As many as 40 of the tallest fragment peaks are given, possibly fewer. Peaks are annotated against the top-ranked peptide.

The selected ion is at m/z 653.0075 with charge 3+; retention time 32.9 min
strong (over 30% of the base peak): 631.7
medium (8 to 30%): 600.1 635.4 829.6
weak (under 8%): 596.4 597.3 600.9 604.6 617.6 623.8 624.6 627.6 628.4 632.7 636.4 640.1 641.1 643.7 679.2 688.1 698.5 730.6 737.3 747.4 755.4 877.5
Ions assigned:
mz,ion
829.6,y15++
688.1,y12++
Sequences that fit:
- VSIPSVQDQQQALDMIGK (0.90)
Calculated mass: 1955.9986 Da | Precursor error: +1.0 ppm | Share of listed intensity explained: 6% | Cleavages seen: 2 of 17 | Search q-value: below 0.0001 | Protein: Protein translocase subunit SecD (secD, A0ABT5UKU2) | Protein's organism: Eubacterium limosum

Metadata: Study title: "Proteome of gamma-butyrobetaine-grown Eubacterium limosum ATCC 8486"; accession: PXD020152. Organism: Eubacterium limosum. Experimental condition: strain: ATCC 8486; genome: CP019962.1; material: cells; treatment: gamma-butyrobetaine as growth substrate; dose: 50 mM; medium: defined anaerobic low salt medium. Cleavage enzyme: trypsin. Instrument = Orbitrap Fusion. Fragment tolerance: 0.5 m/z.